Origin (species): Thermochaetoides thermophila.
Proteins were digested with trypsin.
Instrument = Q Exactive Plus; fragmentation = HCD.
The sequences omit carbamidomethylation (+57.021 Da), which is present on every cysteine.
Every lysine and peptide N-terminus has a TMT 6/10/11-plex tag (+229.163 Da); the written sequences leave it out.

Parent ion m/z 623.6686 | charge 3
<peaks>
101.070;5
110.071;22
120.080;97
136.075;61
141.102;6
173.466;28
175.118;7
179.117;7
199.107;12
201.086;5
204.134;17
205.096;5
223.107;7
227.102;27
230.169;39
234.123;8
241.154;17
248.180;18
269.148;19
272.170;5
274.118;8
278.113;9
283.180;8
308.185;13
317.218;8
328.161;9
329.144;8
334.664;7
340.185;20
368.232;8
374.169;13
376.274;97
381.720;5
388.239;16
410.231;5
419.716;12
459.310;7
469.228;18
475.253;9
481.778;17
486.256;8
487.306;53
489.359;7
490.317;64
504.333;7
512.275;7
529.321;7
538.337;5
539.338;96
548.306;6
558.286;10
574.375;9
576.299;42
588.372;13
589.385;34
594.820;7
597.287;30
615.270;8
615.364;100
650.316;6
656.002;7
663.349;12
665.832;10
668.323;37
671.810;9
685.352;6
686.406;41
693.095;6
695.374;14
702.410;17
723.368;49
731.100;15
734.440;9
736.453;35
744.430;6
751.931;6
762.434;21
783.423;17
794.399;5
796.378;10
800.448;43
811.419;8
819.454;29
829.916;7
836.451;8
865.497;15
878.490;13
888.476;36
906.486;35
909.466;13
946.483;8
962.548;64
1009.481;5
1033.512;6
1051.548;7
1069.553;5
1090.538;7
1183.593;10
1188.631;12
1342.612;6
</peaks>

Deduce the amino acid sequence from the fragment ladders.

Neutral precursor mass: 1867.984 Da, from m/z 623.6686 at charge 3+.

Starting from water plus a proton (19.018), the y series reads from the C-terminus:
y1 376.274: +357.256 = K(+229.16)
y2 539.338: +163.064 = Y
y3 686.406: +147.068 = F
y4 800.448: +114.042 = N
Subtract the last y ion from the whole peptide (MH+): 1068.54 = a gap that this step does not resolve

b ions read from the N-terminal end; the starting point is a proton (1.007):
b2 388.239: +387.232 = a gap, perhaps A + S, or G + T, after taking off the terminal +229.16
b3 487.306: +99.067 = V
b4 615.364: +128.058 = Q
b5 762.434: +147.070 = F
b6 819.454: +57.020 = G
b7 906.486: +87.032 = S
b8 1069.553: +163.067 = Y
b9 1183.593: +114.040 = N
Remaining mass between the last b ion and MH+ - H2O: 667.39 = a gap that this step does not resolve

From these steps alone: [387.232 Da]VQFGSYNFYK.

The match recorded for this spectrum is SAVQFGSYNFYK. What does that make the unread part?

Gap 387.232 -> (tmt)-SA (387.232)
Whole peptide: calculated 1867.987 Da, measured 1867.984.

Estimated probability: 0.99
Assigned peaks:
101.070,imm(Q)
120.080,imm(F)
136.075,imm(Y)
205.096,internal-FG
230.169,whole tag
278.113,internal-YN
376.274,y1
388.239,b2
459.310,a3
487.306,b3
539.338,y2
615.364,b4
686.406,y3
734.440,a5
762.434,b5
783.423,y4-17
800.448,y4
819.454,b6
878.490,a7
888.476,b7-18
906.486,b7
946.483,y5-17
1033.512,y6-17
1051.548,b8-18
1069.553,b8
1090.538,y7-17
1183.593,b9